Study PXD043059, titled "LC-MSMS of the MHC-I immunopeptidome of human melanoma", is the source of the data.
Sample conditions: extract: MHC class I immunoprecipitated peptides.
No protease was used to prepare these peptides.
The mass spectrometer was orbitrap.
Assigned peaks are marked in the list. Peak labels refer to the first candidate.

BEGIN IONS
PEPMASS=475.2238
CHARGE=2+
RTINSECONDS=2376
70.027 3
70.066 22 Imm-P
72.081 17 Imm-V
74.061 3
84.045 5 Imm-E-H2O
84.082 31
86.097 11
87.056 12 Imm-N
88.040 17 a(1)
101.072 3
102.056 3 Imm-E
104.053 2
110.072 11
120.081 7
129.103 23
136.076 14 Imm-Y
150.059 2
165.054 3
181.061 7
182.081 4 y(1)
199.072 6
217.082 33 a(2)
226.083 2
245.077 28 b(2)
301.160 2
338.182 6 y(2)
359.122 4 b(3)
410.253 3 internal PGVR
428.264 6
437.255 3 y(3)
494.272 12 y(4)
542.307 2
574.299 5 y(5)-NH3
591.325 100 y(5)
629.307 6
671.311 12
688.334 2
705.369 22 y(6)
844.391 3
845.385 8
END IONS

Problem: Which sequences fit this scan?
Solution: DENPGVRY - 0.99